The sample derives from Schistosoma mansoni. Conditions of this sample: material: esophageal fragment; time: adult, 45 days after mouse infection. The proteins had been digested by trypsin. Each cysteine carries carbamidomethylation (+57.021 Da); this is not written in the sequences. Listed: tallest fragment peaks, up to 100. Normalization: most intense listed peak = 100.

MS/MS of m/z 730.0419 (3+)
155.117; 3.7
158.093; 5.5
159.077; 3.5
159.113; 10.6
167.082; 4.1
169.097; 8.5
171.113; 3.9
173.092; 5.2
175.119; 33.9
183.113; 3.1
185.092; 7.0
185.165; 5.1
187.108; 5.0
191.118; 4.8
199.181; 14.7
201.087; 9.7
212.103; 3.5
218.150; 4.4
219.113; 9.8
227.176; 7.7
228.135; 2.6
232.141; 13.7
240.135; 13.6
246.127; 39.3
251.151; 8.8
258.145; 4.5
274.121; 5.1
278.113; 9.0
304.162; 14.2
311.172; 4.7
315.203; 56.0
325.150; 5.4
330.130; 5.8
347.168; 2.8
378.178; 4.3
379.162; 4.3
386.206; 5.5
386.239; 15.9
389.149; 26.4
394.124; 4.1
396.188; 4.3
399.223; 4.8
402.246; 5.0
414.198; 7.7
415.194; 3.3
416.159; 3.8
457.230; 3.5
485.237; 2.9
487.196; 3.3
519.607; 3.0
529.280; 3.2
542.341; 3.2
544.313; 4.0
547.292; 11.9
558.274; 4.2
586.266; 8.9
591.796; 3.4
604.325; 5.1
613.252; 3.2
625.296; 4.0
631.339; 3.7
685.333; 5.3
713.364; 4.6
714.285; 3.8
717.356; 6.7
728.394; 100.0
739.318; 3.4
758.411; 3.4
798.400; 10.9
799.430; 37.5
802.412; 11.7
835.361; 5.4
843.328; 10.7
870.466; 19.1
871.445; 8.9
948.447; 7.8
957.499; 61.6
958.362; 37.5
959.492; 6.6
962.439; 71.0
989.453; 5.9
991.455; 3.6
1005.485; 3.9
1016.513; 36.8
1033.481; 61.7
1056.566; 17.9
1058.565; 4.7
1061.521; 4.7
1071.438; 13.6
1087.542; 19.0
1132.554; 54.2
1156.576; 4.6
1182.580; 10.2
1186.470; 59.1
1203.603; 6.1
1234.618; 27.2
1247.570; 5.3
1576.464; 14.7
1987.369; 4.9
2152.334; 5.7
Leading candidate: KLSSMPSACAVVSAAPSSAAPAK
Posterior probability: 0.99
PTMs: only the fixed ones
Molecular formula: C92H158N26O31S2
Calculated mass: 2187.1028 Da
Matched intensity: 50%
Bonds covered: 14 of 22
Protein: Large ribosomal subunit protein P2 (G4VFI4)
Location: 61-83
Species: Schistosoma mansoni
Precursor neutral mass: 2187.104 Da
Order not fixed by the main ion series: K1-M5, P6-A8, S18-A19, A22-K23
Peak labels: 728.394 y8; 962.439 b9; 1033.481 b10; 957.499 y11; 315.203 y3; 1132.554 b11; 799.430 y9; 870.466 y10; 1056.566 y12; 386.239 y4; 240.135 internal AAP; 547.292 b5; 802.412 b8; 159.113 internal VS-28; 586.266 internal PSACAV; 169.097 internal AP; 414.198 internal PSSAA; 185.092 internal PS; 187.108 internal VS; 399.223 b4-17; 311.172 internal AAPA; 713.364 b7-18; 258.145 internal VSA; 218.150 y2; 167.082 internal PS-18; 544.313 y6; 171.113 internal AV; 1005.485 a10; 416.159 internal PSAC; 631.339 y7; 159.077 internal SA; 487.196 internal PSACA; 529.280 b5-18